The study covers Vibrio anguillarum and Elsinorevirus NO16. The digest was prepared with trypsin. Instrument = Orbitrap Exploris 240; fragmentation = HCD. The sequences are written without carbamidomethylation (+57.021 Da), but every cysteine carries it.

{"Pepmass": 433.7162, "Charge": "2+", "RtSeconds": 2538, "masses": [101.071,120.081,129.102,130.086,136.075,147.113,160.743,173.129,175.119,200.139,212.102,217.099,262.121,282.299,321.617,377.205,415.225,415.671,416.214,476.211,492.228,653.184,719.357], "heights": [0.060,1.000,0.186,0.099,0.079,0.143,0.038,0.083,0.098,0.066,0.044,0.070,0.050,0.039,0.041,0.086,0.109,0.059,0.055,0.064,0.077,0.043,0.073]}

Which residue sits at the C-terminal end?
Lysine (K).

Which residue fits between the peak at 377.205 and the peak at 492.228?
They sit 115.023 apart, and that matches aspartate (D) (residue mass 115.027).

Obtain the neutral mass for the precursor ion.
Subtract 1.00728 from the m/z and multiply the result by 2: 865.418 Da.

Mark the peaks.
147.113	y1
377.205	y3
492.228	y4
719.357	y6
262.121	b2
129.102	y1-H2O
130.086	y1-NH3
120.081	imm F

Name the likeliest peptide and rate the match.
FNIDTEK [99%]

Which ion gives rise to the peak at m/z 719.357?
Identity of m/z 719.357: y6 - the last 6 residues (NIDTEK), charge 1+.

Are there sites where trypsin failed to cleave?
No site was missed.

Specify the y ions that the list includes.
y1, y3, y4 and y6.